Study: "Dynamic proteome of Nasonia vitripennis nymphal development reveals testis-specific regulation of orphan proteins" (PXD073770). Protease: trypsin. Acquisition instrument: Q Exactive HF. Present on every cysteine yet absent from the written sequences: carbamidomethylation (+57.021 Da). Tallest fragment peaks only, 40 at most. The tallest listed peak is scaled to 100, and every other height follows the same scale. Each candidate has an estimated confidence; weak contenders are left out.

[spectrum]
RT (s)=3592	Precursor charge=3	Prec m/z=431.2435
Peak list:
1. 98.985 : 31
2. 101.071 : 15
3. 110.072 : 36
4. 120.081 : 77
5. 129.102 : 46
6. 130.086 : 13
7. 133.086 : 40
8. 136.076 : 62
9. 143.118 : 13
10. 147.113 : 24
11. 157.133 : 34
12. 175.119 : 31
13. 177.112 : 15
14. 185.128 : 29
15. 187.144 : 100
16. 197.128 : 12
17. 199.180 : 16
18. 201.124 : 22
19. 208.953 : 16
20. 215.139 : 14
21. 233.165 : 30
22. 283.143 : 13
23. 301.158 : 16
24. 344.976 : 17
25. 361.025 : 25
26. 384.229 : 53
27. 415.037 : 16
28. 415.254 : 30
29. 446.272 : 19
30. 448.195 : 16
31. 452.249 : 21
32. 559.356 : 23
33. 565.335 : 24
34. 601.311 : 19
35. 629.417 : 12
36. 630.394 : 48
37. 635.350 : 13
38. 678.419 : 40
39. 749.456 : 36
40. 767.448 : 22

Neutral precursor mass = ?
That works out to 1290.709 Da: (m/z − 1.00728) × 3.

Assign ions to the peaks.
175.119 → y1 +R
446.272 → y4 +SAI
559.356 → y5 +L
630.394 → y6 +A
767.448 → y7 +H
384.229 → y7^2
215.139 → b2 +TL
197.128 → b2-H2O
187.144 → a2
157.133 → internal AL-CO
185.128 → internal AL
201.124 → internal LS
448.195 → internal YFH
110.072 → imm. H
120.081 → imm. F
136.076 → imm. Y

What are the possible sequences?
TLYFHALSAIR, 0.99

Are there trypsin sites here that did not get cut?
No site was missed.

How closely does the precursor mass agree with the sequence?
Calculated m/z: 431.2434; error: +0.2 ppm.

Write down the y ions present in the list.
y1, y4, y5, y6 and y7.